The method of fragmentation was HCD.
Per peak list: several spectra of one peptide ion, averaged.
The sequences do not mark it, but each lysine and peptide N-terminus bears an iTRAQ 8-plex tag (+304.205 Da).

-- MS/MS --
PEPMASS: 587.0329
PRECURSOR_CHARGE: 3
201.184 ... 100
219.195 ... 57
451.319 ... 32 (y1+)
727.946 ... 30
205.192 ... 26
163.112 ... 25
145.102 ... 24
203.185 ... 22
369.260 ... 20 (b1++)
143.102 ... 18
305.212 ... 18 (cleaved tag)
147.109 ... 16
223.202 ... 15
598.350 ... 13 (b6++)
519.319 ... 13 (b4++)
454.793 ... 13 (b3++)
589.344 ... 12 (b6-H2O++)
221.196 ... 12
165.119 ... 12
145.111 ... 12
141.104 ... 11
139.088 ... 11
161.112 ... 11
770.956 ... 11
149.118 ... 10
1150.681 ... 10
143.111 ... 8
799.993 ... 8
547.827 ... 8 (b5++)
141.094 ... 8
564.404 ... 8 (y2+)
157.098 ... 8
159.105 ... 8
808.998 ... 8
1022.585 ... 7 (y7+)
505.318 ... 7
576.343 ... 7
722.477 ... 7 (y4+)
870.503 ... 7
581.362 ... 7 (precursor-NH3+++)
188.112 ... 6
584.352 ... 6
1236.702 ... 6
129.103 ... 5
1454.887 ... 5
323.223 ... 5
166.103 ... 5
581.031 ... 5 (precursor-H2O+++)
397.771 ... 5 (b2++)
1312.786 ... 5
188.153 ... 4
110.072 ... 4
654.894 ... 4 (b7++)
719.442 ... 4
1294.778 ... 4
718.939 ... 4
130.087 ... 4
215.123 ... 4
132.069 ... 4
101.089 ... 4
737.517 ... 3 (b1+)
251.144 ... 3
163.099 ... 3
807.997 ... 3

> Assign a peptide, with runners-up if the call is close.
KGNEGTIK
Estimated probability: 0.99

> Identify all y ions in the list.
y1, y2, y4 and y7.

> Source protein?
L-cystine-binding protein TcyJ (tcyJ, P0AEM9), residues 135 to 142.

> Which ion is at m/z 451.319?
The identity of the m/z 451.319 peak is y1+: the last residue (K), charge 1+.

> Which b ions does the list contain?
b1, b2, b3, b4, b5, b6 and b7.